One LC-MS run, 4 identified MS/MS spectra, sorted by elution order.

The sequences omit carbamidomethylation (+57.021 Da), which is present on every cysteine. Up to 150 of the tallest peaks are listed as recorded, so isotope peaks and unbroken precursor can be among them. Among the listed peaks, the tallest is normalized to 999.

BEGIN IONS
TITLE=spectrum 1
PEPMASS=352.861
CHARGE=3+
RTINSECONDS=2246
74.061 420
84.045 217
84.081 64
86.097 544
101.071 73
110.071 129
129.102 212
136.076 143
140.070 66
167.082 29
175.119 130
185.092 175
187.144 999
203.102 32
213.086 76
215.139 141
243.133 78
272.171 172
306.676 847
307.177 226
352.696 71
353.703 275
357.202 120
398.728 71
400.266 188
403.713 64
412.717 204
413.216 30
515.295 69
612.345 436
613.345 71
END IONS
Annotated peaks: 175.119 (y1) | 272.171 (y2) | 400.266 (y3) | 515.295 (y4) | 612.345 (y5) | 306.676 (y5^2) | 357.202 (y6^2) | 215.139 (b2) | 412.717 (y7-H2O^2) | 74.061 (a1) | 187.144 (a2) | 185.092 (int PD-CO) | 213.086 (int PD) | 243.133 (int LE) | 84.045 (imm(E-H2O)) | 84.081 (imm(K-NH3)) | 86.097 (imm(L/I)) | 307.177 (y5^2 13C) | 413.216 (y7-H2O^2 13C) | 613.345 (y5 13C)
Possible sequences:
  TLETPDKPR: almost certain
Bonds covered: 7 of 8
Order not fixed by the main ion series: T1-L2

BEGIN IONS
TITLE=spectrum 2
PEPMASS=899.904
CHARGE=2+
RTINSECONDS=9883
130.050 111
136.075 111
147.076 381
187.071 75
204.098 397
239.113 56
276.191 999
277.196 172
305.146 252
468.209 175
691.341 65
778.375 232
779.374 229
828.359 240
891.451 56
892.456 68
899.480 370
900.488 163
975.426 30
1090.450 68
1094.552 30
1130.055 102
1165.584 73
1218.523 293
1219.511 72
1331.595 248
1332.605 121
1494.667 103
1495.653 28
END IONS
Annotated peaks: 147.076 (y1) | 204.098 (y2) | 305.146 (y3) | 468.209 (y4) | 239.113 (b2) | 828.359 (b8) | 975.426 (b9) | 1090.450 (b10) | 1218.523 (b11) | 1331.595 (b12) | 1494.667 (b13) | 130.050 (y1-NH3) | 187.071 (y2-NH3) | 691.341 (y6-H2O) | 136.075 (imm(Y)) | 1332.605 (b12 13C)
Possible sequences:
  THFNDGGVFDQIYTGQ: almost certain
Bonds covered: 9 of 15
Order not fixed by the main ion series: T1-H2, F3-V8

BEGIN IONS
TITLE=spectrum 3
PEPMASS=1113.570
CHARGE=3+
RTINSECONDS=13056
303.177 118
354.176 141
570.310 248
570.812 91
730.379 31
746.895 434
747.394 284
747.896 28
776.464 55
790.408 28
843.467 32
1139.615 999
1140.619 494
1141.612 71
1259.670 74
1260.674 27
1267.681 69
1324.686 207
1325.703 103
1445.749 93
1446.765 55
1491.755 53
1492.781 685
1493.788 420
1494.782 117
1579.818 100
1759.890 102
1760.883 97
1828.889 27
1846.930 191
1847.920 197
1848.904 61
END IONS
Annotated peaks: 303.177 (y3) | 730.379 (y7) | 843.467 (y8) | 1139.615 (y11) | 570.310 (y11^2) | 1267.681 (y13) | 1324.686 (y14) | 1492.781 (y16) | 746.895 (y16^2) | 1579.818 (y17) | 790.408 (y17^2) | 776.464 (b7) | 1259.670 (b12) | 1445.749 (b13) | 1759.890 (b17) | 1846.930 (b18) | 1828.889 (b18-H2O) | 354.176 (int PAGGA) | 570.812 (y11^2 13C) | 747.394 (y16^2 13C) | 747.896 (y16^2 13C2) | 1140.619 (y11 13C) | 1141.612 (y11 13C2) | 1260.674 (b12 13C) | 1493.788 (y16 13C) | 1494.782 (y16 13C2) | 1760.883 (b17 13C) | 1847.920 (b18 13C)
Possible sequences:
  LAILDLHPTGPMWGEGASPAGGAPAQLENAIGAR: highly likely
Bonds covered: 11 of 33
Order not fixed by the main ion series: L1-H7, P8-M12, G14-A17, P19-A20, G22-A23, P24-Q26, E28-I31, G32-R34

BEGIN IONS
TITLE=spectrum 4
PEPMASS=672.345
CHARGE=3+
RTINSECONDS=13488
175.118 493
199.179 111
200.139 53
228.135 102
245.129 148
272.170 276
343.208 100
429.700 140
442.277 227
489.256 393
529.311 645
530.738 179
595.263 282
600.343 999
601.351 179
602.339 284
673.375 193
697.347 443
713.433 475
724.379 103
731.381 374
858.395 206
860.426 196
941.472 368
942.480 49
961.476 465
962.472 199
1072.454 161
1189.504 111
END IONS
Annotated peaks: 175.118 (y1) | 272.170 (y2) | 343.208 (y3) | 442.277 (y4) | 529.311 (y5) | 600.343 (y6) | 713.433 (y7) | 228.135 (b2) | 858.395 (b8) | 429.700 (b8^2) | 530.738 (b10^2) | 1189.504 (b11) | 595.263 (b11^2) | 200.139 (a2) | 601.351 (y6 13C)
Possible sequences:
  NLKDSANDMAELLASVAPR: almost certain
Bonds covered: 11 of 18
Order not fixed by the main ion series: N1-L2, K3-D8, M9-A10

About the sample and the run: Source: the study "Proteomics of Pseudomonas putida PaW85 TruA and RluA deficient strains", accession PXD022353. Biological source: Pseudomonas putida KT2440. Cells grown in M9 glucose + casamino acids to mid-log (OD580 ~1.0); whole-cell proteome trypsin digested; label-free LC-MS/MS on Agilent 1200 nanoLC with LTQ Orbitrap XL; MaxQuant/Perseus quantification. Experimental condition: strain: PaW85 (KT2440 isogenic); material: whole cells; genotype: truA deletion; medium: M9 glucose + casamino acids; time: mid-log phase. Proteins were proteolysed with trypsin. Instrument | LTQ Orbitrap XL.